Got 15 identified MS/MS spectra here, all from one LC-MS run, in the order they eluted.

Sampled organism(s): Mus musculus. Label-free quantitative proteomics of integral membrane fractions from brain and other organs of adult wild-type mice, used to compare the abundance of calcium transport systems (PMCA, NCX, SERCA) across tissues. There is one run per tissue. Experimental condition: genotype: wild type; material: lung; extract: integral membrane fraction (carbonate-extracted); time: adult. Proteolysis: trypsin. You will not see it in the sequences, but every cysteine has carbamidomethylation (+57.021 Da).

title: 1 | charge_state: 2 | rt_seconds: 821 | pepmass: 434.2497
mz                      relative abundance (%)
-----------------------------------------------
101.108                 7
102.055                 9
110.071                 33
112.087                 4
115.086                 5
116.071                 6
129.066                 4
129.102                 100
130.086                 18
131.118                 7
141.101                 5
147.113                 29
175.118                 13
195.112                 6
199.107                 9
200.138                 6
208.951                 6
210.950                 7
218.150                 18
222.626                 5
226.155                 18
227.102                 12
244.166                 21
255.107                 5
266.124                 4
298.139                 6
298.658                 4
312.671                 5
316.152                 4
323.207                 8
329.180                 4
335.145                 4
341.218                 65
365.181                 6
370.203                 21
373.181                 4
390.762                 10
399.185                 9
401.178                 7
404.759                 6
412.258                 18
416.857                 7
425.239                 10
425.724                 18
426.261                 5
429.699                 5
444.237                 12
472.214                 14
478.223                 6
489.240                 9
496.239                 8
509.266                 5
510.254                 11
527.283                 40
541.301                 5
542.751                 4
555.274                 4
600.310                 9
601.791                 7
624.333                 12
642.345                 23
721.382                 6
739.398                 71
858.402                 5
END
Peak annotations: y1 +K at 147.11, y2 +P at 244.17, y3 +P at 341.22, y4 +A at 412.26, y5 +E at 541.30, y6 +T at 642.35, y7 +P at 739.40, y7²⁺ at 370.20, b2 +KP at 226.16, b5 +TEA at 527.28, b6 +P at 624.33, b6²⁺ at 312.67, b7 +P at 721.38, y1-H2O at 129.10, y1-NH3 at 130.09, y3-H2O at 323.21, b5-NH3 at 510.25, a1 at 101.11, int. PP at 195.11, int. PT at 199.11, int. EAP at 298.14, int. PTEA at 399.19, int. PTEAP at 496.24, E immonium at 102.06
What it could be: {"KPTEAPPK": 0.99}
Chemical formula: C39H66N10O12; Calculated mass: 866.4862 Da; Intensity explained: 63%; Backbone bonds with an ion: 7 of 7; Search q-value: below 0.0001

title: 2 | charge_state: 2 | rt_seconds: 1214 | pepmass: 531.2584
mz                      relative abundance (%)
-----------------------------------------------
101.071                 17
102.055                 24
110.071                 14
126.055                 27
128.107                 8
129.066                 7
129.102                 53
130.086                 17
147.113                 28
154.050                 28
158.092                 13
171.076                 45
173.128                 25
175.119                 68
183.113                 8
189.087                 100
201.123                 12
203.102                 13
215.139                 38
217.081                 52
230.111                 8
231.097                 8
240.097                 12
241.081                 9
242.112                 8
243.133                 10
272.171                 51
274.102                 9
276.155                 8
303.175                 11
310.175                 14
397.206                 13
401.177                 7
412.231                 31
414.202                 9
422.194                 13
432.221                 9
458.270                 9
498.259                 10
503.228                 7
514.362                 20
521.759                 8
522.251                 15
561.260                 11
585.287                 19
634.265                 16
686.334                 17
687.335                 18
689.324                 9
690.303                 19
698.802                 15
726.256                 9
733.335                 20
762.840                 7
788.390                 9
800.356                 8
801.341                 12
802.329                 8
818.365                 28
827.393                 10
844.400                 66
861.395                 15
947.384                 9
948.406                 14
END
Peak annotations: y1 +K at 147.11, y2 +E at 276.16, y5 +DNE at 634.27, y6 +V at 733.34, y7 +Q at 861.40, b2 +VT at 201.12, y1-H2O at 129.10, y1-NH3 at 130.09, y7-H2O²⁺ at 422.19, b2-H2O at 183.11, a2 at 173.13, parent-H2O²⁺ at 522.25, Q immonium at 101.07, E immonium at 102.06
What it could be: {"VTQVDNEEK": 0.90}
Chemical formula: C43H72N12O19; Calculated mass: 1060.5037 Da; Intensity explained: 22%; Backbone bonds with an ion: 5 of 8; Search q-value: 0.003

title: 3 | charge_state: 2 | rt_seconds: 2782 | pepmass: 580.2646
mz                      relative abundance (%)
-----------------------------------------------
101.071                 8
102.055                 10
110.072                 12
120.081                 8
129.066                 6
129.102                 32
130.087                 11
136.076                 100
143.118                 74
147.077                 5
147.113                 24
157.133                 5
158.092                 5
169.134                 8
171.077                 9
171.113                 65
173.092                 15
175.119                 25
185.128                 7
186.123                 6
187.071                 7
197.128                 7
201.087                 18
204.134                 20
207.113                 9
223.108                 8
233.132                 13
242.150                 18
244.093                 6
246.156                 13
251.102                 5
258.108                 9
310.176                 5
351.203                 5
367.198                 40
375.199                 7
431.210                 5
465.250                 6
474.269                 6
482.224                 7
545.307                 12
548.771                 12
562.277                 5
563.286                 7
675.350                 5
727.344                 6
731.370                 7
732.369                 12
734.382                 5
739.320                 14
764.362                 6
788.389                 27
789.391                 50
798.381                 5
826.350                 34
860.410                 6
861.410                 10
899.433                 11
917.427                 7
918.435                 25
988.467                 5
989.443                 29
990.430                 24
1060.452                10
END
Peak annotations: y1 +K at 147.11, y3 +GF at 351.20, y4 +N at 465.25, y6 +CN at 739.32, y7 +S at 826.35, y9 +AY at 1060.45, b2 +VA at 171.11, y1-H2O at 129.10, y1-NH3 at 130.09, a2 at 143.12, F immonium at 120.08, Y immonium at 136.08
What it could be: {"VAYSCNNGFK": 0.98}
Chemical formula: C50H74N14O16S; Calculated mass: 1158.5128 Da; Intensity explained: 39%; Backbone bonds with an ion: 7 of 9; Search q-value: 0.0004
Likely also present: GLAEGGEAVEAR, 2+, precursor 579.79. Ions: y1 at 175.12, b3 at 242.15, y2 at 246.16, y3 at 375.20, y4 at 474.27, y5 at 545.31, y7 at 731.37, y8 at 788.39, y9 at 917.43, y10 at 988.47

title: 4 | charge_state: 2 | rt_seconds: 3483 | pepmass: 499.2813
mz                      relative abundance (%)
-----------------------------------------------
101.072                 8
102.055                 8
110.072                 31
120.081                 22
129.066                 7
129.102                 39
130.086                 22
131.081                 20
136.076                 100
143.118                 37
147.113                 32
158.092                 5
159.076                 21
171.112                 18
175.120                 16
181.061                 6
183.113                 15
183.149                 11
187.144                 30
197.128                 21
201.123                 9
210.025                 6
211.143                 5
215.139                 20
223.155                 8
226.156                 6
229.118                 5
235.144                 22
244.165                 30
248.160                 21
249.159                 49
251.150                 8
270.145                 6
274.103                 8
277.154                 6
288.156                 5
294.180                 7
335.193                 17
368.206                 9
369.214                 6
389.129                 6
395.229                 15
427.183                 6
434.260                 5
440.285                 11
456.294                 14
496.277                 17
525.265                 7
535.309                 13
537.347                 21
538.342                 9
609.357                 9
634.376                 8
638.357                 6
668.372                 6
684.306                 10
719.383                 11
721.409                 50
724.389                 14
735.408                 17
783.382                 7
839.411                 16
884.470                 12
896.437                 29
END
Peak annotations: y1 +K at 147.11, y2 +T at 248.16, y3 +S at 335.19, y4 +V at 434.26, y5 +T at 535.31, y6 +V at 634.38, y7 +S at 721.41, y8 +Y at 884.47, b2 +LY at 277.15, y1-H2O at 129.10, y1-NH3 at 130.09, a2 at 249.16, int. SVT-H2O at 270.15, int. SVT at 288.16, Y immonium at 136.08
What it could be: {"LYSVTVSTK": 0.99}
Chemical formula: C45H76N10O15; Calculated mass: 996.5492 Da; Intensity explained: 37%; Backbone bonds with an ion: 8 of 8; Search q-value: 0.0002

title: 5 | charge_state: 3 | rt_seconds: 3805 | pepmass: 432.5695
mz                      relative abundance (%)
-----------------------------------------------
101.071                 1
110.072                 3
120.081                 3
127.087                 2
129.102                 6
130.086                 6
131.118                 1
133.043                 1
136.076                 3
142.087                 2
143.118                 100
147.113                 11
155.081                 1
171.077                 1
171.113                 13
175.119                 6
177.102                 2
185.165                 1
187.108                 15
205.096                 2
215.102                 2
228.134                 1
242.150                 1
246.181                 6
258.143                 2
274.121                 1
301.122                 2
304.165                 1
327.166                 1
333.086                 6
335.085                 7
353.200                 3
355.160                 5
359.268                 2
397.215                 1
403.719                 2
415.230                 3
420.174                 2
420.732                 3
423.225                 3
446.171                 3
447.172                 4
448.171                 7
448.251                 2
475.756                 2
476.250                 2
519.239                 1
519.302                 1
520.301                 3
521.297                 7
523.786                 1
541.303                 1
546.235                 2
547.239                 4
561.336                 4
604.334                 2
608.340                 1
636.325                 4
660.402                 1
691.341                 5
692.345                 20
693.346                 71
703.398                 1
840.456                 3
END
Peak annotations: y1 +K at 147.11, y5 at 604.33, y6 +V at 703.40, y7 +H at 840.46, y7²⁺ at 420.73, y9²⁺ +LQ at 541.30, b2 +DV at 215.10, y1-H2O at 129.10, y1-NH3 at 130.09, y2-NH3 at 258.14, y8-H2O²⁺ at 475.76, y8-NH3²⁺ at 476.25, a2 at 187.11, Q immonium at 101.07, H immonium at 110.07
What it could be: {"DVLQHVDTIQK": 0.90}
Chemical formula: C56H94N16O19; Calculated mass: 1294.6881 Da; Intensity explained: 16%; Backbone bonds with an ion: 5 of 10; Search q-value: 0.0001

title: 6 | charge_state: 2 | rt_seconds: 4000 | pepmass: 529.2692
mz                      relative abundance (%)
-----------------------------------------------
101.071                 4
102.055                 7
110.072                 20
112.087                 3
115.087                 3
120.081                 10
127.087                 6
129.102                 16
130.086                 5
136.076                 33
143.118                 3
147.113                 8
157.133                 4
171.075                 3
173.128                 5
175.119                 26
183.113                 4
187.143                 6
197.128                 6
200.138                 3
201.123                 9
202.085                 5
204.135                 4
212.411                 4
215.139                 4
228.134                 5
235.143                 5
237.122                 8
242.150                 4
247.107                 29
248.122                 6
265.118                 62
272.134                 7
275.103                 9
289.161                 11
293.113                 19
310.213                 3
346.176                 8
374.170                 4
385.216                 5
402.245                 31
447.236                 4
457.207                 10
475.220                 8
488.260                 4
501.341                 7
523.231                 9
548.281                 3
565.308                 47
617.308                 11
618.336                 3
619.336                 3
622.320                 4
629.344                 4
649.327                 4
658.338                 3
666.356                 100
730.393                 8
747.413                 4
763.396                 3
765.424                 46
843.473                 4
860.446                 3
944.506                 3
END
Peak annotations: y1 +R at 175.12, y2 +N at 289.16, y3 +L at 402.25, y4 +Y at 565.31, y5 +T at 666.36, y6 +V at 765.42, b2 +EY at 293.11, y2-NH3 at 272.13, y3-NH3 at 385.22, y4-NH3 at 548.28, y5-NH3 at 649.33, y6-H2O at 747.41, b2-H2O at 275.10, b3-H2O at 374.17, b4-H2O at 475.22, a1 at 102.06, a2 at 265.12, int. VT-CO at 173.13, int. VT-H2O at 183.11, int. LN-CO at 200.14, int. VT at 201.12, int. LN at 228.13, R-NH3 immonium at 112.09, Y immonium at 136.08
What it could be: {"EYVTYLNR": 0.99}
Chemical formula: C48H72N12O15; Calculated mass: 1056.5240 Da; Intensity explained: 64%; Backbone bonds with an ion: 6 of 7; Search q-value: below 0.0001

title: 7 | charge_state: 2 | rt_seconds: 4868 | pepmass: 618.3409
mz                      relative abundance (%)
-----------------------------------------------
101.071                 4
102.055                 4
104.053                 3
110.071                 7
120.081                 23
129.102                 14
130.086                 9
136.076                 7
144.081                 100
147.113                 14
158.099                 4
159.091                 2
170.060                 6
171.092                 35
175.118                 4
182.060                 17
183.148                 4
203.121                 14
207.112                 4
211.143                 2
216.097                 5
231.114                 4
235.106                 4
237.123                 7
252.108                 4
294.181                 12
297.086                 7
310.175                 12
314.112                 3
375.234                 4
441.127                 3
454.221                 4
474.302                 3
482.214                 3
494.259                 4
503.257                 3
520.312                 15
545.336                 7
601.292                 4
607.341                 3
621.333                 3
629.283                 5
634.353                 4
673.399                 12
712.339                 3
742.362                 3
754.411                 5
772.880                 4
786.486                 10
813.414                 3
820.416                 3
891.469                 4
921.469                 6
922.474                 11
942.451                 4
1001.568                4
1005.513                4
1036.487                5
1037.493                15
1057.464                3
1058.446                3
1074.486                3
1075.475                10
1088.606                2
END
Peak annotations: y1 +R at 175.12, y3 +SL at 375.23, y4 +V at 474.30, y5 +A at 545.34, y6 +Q at 673.40, y7 +L at 786.49, y9 +SQ at 1001.57, y10 +S at 1088.61, b2 +FS at 235.11, a2 at 207.11, Q immonium at 101.07, F immonium at 120.08
What it could be: {"FSSQLQAVSLR": 0.99}
Chemical formula: C54H90N16O17; Calculated mass: 1234.6670 Da; Intensity explained: 16%; Backbone bonds with an ion: 8 of 10; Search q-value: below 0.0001

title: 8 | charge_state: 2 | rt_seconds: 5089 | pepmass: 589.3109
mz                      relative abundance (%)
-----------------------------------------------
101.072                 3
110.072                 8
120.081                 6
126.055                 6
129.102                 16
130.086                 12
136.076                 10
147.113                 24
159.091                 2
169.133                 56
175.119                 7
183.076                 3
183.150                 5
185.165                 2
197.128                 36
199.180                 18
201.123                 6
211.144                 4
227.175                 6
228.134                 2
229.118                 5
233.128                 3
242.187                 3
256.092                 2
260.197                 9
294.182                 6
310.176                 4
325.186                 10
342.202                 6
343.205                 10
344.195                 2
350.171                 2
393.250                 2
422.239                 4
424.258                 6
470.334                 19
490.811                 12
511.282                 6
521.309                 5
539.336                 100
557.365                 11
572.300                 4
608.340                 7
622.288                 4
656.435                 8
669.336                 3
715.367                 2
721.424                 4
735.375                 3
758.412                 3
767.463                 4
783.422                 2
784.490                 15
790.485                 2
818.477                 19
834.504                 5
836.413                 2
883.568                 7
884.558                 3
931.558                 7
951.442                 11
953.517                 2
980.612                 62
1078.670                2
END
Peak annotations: y1 +K at 147.11, y5 at 622.29, y6 +L at 735.38, y7 +T at 836.41, y8 +D at 951.44, b2 +LL at 227.18, b3 +D at 342.20, y1-H2O at 129.10, y1-NH3 at 130.09, a2 at 199.18, Q immonium at 101.07
What it could be: {"LLDTLSQMEK": 0.90}
Chemical formula: C50H88N12O18S; Calculated mass: 1176.6060 Da; Intensity explained: 16%; Backbone bonds with an ion: 5 of 9; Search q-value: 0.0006
Likely also present: VPPVQVSPLIK, 2+, precursor 588.87. Ions: b2 at 197.13, y2 at 260.20, b3 at 294.18, b4 at 393.25, y4 at 470.33, b5 at 521.31, y5 at 557.37, y6 at 656.44, y7 at 784.49, y9 at 980.61

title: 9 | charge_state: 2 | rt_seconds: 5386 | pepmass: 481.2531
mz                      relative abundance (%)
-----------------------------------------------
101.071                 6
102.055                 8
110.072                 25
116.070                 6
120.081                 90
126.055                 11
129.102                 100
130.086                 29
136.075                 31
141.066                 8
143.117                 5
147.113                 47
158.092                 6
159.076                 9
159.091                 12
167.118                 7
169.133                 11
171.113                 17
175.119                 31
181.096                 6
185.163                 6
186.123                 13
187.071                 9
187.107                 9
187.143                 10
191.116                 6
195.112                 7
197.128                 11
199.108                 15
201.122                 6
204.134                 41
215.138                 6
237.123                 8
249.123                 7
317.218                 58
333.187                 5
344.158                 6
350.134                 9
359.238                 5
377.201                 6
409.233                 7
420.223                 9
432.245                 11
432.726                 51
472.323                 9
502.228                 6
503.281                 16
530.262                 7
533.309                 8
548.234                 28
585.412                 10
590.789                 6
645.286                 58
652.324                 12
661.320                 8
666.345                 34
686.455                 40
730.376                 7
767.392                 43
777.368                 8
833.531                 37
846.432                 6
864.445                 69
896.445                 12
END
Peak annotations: y1 +K at 147.11, y3 +SW at 420.22, y4 +L at 533.31, b2 +AD at 187.07, y1-H2O at 129.10, y1-NH3 at 130.09, a2 at 159.08, E immonium at 102.06, W immonium at 159.09
What it could be: {"ADELLSWK": 0.85, "something else": 0.15}
Chemical formula: C44H68N10O14; Calculated mass: 960.4916 Da; Intensity explained: 19%; Backbone bonds with an ion: 4 of 7; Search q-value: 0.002
Likely also present: KFTLLALR, 2+, precursor 481.31. Ions: y1 at 175.12, y3 at 359.24, y4 at 472.32, y5 at 585.41, y6 at 686.46

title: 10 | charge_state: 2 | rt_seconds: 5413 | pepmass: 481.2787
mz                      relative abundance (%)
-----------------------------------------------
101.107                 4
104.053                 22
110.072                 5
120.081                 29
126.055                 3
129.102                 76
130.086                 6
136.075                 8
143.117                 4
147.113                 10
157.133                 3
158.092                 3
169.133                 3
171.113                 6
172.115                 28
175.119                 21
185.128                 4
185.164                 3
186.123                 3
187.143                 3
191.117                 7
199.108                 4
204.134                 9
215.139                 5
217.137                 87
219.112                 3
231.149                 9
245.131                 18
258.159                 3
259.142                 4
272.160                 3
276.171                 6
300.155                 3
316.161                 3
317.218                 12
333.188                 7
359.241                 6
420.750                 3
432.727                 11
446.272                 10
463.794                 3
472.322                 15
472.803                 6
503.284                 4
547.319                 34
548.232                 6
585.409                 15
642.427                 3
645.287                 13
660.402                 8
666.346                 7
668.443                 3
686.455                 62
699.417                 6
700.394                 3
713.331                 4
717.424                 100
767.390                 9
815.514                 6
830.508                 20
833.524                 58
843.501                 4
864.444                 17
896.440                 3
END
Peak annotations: y1 +R at 175.12, y3 +AS at 333.19, y4 +L at 446.27, y5 +T at 547.32, y6 +L at 660.40, y7 +G at 717.42, y8 +L at 830.51, b2 +ML at 245.13, y1-NH3 at 158.09, y3-NH3 at 316.16, y7-H2O at 699.42, a2 at 217.14, int. GLT at 272.16, M immonium at 104.05
What it could be: {"MLGLTLASR": 0.99}
Chemical formula: C41H76N12O12S; Calculated mass: 960.5426 Da; Intensity explained: 40%; Backbone bonds with an ion: 7 of 8; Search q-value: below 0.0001
Likely also present: KFTLLALR, 2+, precursor 481.31. Ions: b2 at 276.17, y3 at 359.24, y4 at 472.32, y5 at 585.41, y6 at 686.46, y7 at 833.52

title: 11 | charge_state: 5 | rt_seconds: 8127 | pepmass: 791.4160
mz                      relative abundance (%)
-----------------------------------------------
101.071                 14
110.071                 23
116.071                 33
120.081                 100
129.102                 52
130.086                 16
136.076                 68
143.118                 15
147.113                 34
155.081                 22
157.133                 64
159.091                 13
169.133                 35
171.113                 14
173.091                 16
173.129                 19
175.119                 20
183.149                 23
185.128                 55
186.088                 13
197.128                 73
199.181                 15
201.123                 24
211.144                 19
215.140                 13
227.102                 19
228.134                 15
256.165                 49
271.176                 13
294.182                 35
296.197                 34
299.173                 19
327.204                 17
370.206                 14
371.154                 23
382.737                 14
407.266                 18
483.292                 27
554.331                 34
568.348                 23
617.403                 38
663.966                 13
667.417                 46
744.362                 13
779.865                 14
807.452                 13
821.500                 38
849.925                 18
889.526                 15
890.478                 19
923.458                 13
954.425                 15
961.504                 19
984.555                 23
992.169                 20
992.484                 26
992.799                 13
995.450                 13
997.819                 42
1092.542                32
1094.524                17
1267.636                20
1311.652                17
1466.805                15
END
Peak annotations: y1 +K at 147.11, y2 +F at 294.18, y3 +I at 407.27, y5 +PI at 617.40, y6²⁺ +F at 382.74, y7 +G at 821.50, y8 +Y at 984.56, y22²⁺ at 1267.64, y27³⁺ at 997.82, b2 +AI at 185.13, b3 +A at 256.17, b7 at 568.35, b8 +V at 667.42, y1-H2O at 129.10, y1-NH3 at 130.09, a2 at 157.13, int. PG at 155.08, int. VP-CO at 169.13, int. IS-CO at 173.13, int. PI-CO at 183.15, int. VP at 197.13, int. IS at 201.12, int. PI at 211.14, int. AGV at 228.13, int. VPV at 296.20, int. AAGV at 299.17, int. AIAA at 327.20, int. PGTD at 371.15, H immonium at 110.07, F immonium at 120.08, Y immonium at 136.08
What it could be: {"AIAIAAGVPVVPGTDSPISSLHEAHEFSNTYGFPIIFK": 0.90}
Chemical formula: C184H278N44O53; Calculated mass: 3952.0411 Da; Intensity explained: 65%; Backbone bonds with an ion: 13 of 37; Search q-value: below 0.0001

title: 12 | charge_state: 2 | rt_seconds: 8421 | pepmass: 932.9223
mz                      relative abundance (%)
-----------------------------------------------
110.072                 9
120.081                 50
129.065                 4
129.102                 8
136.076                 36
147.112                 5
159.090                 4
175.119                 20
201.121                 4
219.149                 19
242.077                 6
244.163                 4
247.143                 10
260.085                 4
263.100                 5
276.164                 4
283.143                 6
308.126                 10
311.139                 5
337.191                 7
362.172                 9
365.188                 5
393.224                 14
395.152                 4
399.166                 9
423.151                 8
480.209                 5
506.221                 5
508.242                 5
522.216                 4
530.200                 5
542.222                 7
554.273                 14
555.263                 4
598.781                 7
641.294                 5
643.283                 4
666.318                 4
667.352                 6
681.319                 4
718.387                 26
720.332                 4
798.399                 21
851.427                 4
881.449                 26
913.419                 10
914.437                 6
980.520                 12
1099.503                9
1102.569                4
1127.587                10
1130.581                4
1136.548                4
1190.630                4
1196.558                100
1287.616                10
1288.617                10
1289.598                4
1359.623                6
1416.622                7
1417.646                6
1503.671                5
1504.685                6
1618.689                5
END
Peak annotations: y1 +R at 175.12, y2 +T at 276.16, y4 +FM at 554.27, y5 +I at 667.35, y6 +M at 798.40, y7 +D at 913.42, y8 +W at 1099.50, y9 +P at 1196.56, y9²⁺ at 598.78, y10 +Y at 1359.62, y11 +G at 1416.62, y12 +S at 1503.67, y13 +D at 1618.69, b2 +VF at 247.14, b3 +D at 362.17, b5 +SG at 506.22, a2 at 219.15, int. DSG-H2O at 242.08, int. DSG at 260.09, int. FD at 263.10, int. PWD at 399.17, int. DSGY at 423.15, F immonium at 120.08, Y immonium at 136.08, W immonium at 159.09, y12 iso1 at 1504.69
What it could be: {"VFDSGYPWDMIFMTR": 0.99}
Chemical formula: C87H121N19O23S2; Calculated mass: 1863.8324 Da; Intensity explained: 59%; Backbone bonds with an ion: 12 of 14; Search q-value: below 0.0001

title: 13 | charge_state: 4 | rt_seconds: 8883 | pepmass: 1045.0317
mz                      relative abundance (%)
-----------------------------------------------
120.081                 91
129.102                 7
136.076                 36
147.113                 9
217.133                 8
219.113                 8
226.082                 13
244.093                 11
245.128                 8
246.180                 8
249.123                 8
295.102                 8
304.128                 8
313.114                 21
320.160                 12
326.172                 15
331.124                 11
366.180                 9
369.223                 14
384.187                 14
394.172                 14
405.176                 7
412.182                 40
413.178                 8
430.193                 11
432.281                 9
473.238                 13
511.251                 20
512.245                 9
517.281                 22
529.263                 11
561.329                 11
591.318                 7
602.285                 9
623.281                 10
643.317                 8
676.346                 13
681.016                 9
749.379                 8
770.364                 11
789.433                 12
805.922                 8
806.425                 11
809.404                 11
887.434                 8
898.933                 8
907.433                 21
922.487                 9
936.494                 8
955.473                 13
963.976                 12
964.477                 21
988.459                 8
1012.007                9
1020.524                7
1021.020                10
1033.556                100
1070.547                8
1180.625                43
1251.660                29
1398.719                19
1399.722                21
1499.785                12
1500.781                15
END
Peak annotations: y1 +K at 147.11, y2 +V at 246.18, y4 +SV at 432.28, y5 +E at 561.33, y6 +D at 676.35, y7 +L at 789.43, y8 +F at 936.49, y9 +P at 1033.56, y9²⁺ at 517.28, y10 +F at 1180.63, y11 +A at 1251.66, y12 +F at 1398.72, y13 +T at 1499.79, b2 +EN at 244.09, b3 +S at 331.12, b4 +V at 430.19, b5 +V at 529.26, b16²⁺ at 907.43, b17²⁺ +I at 963.98, b18²⁺ +I at 1020.52, y1-H2O at 129.10, b2-H2O at 226.08, b3-H2O at 313.11, b4-H2O at 412.18, b5-H2O at 511.25, b18-NH3²⁺ at 1012.01, int. FP-CO at 217.13, int. FA at 219.11, int. FP at 245.13, int. TF at 249.12, int. FAT at 320.16, int. PID at 326.17, int. FAF at 366.18, int. PFLD at 473.24, int. PFLDE at 602.29, F immonium at 120.08, Y immonium at 136.08, b17²⁺ iso1 at 964.48, b18²⁺ iso1 at 1021.02, y12 iso1 at 1399.72, y13 iso1 at 1500.78
What it could be: {"ENSVVFNNTPKEEPIDIIVFATGYTFAFPFLDESVVK": 0.99}
Chemical formula: C196H290N42O59; Calculated mass: 4176.0983 Da; Intensity explained: 78%; Backbone bonds with an ion: 19 of 36; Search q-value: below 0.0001

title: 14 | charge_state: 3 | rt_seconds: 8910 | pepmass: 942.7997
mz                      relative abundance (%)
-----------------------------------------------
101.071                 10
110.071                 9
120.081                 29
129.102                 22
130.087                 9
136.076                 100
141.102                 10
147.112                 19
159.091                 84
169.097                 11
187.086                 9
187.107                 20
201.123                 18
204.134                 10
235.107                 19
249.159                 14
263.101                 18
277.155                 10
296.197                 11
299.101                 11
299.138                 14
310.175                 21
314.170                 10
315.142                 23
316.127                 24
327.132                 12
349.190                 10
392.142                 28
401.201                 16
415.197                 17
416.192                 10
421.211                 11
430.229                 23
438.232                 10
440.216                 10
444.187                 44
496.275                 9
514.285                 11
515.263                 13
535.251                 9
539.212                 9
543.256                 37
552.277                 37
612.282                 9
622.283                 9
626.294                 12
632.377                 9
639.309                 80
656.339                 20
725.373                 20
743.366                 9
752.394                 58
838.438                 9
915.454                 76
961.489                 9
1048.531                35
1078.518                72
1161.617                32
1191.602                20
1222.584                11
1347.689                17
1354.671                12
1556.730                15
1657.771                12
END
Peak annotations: y1 +K at 147.11, y2 +Y at 310.18, y3 +Q at 438.23, y4 +N at 552.28, y5 +S at 639.31, y6 +I at 752.39, y7 +Y at 915.45, y8 +Y at 1078.52, y9 +L at 1191.60, y10 +Y at 1354.67, y12 +SD at 1556.73, y13 +T at 1657.77, b3 +GAW at 315.14, b4 +E at 444.19, b5 +V at 543.26, b6 +I at 656.34, b7 +S at 743.37, y1-H2O at 129.10, y1-NH3 at 130.09, y3-NH3 at 421.21, y4-NH3 at 535.25, y5-NH3 at 622.28, b8-H2O at 838.44, a2 at 101.07, a4 at 416.19, a5 at 515.26, int. IS at 201.12, int. YL-CO at 249.16, int. YL at 277.16, int. YY-CO at 299.14, int. IEA at 314.17, int. WE at 316.13, int. YY at 327.13, int. SIEA at 401.20, int. WEV at 415.20, int. YLY at 440.22, Y immonium at 136.08, W immonium at 159.09
What it could be: {"GAWEVISIEALTSDYLYYISNQYK": 0.99}
Chemical formula: C132H192N28O41; Calculated mass: 2825.3800 Da; Intensity explained: 71%; Backbone bonds with an ion: 17 of 23; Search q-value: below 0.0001
Likely also present: DFEFWLSEAEGLLAMK, 2+, precursor 943.45. Ions: b2 at 263.10, y3 at 349.19, b3 at 392.14, b4 at 539.21, y6 at 632.38, y10 at 1048.53, y11 at 1161.62, y12 at 1347.69

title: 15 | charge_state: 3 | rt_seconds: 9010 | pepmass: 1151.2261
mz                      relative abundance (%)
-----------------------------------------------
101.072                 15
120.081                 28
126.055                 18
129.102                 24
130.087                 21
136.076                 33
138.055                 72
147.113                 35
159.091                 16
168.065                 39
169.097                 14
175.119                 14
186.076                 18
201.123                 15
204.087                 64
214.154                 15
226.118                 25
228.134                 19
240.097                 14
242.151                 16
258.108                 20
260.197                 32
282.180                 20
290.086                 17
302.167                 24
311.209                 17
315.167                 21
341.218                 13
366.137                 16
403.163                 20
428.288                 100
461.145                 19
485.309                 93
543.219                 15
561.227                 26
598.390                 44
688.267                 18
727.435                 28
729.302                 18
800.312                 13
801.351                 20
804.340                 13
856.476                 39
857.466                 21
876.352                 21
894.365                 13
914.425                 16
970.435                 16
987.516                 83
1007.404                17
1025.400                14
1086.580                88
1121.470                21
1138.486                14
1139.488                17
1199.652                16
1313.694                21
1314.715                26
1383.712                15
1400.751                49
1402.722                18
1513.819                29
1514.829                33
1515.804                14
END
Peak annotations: y1 +K at 147.11, y2 +L at 260.20, y4 +PA at 428.29, y5 +G at 485.31, y6 +L at 598.39, y7 +E at 727.44, y8 +E at 856.48, y9 +M at 987.52, y10 +V at 1086.58, y13 +SNL at 1400.75, y14 +L at 1513.82, b2 +EQ at 258.11, b7 at 894.37, b8 +M at 1025.40, b9 +L at 1138.49, y1-H2O at 129.10, y1-NH3 at 130.09, y13-NH3 at 1383.71, b2-H2O at 240.10, b3-H2O at 403.16, b5-H2O at 561.23, b7-H2O at 876.35, b8-H2O at 1007.40, b9-NH3 at 1121.47, int. PA at 169.10, int. LS at 201.12, int. QI-CO at 214.15, int. GPA at 226.12, int. VQ at 228.13, int. QI at 242.15, int. PAL at 282.18, int. LSN at 315.17, int. VQI at 341.22, int. CGNE at 461.15, Q immonium at 101.07, Y immonium at 136.08, W immonium at 159.09, b9 iso1 at 1139.49, y14 iso1 at 1514.83
What it could be: {"EQYGTWEMLCGNEVQILSNLVMEELGPALK": 0.99}
Chemical formula: C151H239N37O49S3; Calculated mass: 3450.6510 Da; Intensity explained: 67%; Backbone bonds with an ion: 15 of 29; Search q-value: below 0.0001